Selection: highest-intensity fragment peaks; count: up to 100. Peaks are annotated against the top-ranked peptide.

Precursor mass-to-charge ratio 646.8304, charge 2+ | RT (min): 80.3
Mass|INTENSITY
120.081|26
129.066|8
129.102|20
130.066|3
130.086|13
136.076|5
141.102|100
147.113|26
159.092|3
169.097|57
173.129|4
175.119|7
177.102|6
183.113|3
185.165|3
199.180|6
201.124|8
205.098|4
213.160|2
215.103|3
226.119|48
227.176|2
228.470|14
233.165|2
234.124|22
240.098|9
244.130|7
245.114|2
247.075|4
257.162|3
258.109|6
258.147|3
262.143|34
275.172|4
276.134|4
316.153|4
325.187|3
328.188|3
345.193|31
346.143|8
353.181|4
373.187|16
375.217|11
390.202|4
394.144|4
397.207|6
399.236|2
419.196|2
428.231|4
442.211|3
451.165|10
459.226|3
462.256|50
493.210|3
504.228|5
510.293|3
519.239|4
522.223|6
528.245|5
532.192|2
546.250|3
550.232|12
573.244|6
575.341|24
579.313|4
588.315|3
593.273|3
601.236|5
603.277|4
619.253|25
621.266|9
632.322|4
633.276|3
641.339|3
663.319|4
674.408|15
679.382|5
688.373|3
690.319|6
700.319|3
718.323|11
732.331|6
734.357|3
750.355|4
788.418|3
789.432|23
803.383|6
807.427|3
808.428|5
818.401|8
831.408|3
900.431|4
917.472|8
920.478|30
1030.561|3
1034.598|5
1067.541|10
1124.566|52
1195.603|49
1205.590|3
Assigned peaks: a2 at 141.102, b2 at 169.097, y10 at 1124.566, y4 at 462.256, y11 at 1195.603, b3 at 226.119, y2 at 262.143, a4 at 345.193, y8 at 920.478, y1 at 147.113, imm(F) at 120.081, b6 at 619.253, y5 at 575.341, y7 at 789.432, y1-H2O at 129.102, b4 at 373.187, y6 at 674.408, y1-NH3 at 130.086, b7 at 718.323, internal GFMD at 451.165, y9 at 1067.541, internal IS at 201.124, internal MDV at 346.143, internal AG at 129.066, y2-H2O at 244.130, internal GF-CO at 177.102, b5 at 504.228, internal FMD at 394.144, internal IS-CO at 173.129, b9-H2O at 900.431, internal AGF at 276.134, internal SID at 316.153, internal GF at 205.098, internal MD at 247.075, b8 at 831.408, internal IS-H2O at 183.113, internal VI-CO at 185.165, internal MDVI at 459.226, internal DV at 215.103, internal DVI at 328.188, internal FMDV at 493.210, b7-H2O at 700.319, y2-NH3 at 245.114, internal VI at 213.160
ID: PAGFMDVISIDK (prob. 0.99)
Mods: none; Formula: C58H93N13O18S; Calculated monoisotopic mass: 1291.6482 Da; Precursor mass error: -1.5 ppm; Backbone bonds with an ion: 10 of 11; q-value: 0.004; Protein: Small ribosomal subunit protein eS4, X isoform (RPS4X, P62701); Residues: 83-94; Taxon: Homo sapiens; Measured neutral mass: 1291.646 Da; Specificity: one end was not made by the enzyme; Residues whose order the peaks leave open: S9-I10

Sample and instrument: Sample organism: Homo sapiens. Digestion: trypsin. Fragment spectra were generated by HCD and measured on Orbitrap Exploris 480.